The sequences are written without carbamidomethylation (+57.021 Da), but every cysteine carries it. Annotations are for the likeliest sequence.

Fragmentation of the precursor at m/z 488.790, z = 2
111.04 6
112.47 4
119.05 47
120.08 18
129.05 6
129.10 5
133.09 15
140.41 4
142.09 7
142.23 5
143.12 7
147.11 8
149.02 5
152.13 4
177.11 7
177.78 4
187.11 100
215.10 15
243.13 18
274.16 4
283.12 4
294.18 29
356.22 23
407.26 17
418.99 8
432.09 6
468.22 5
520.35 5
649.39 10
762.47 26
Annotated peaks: 147.11 y1 | 294.18 y2 | 407.26 y3 | 520.35 y4 | 649.39 y5 | 762.47 y6 | 215.10 b2 | 129.10 y1-18 | 187.11 a2 | 243.13 int(IE) | 356.22 int(IEL) | 120.08 imm. F
Leading candidate: DVIELLFK
Reliability: 0.99
Molecular formula: C47H77N9O13; Calculated monoisotopic mass: 975.5641 Da; Bonds covered: 6 of 7; Residues whose order the peaks leave open: D1-V2

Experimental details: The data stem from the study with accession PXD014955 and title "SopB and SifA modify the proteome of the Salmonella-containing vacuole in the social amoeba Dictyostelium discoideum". The study covers Dictyostelium discoideum and Salmonella enterica subsp. enterica serovar Typhimurium str. 14028S. The sample: fraction: gel slice 2. Protein cleavage by trypsin. Instrument and fragmentation method: Q Exactive, HCD.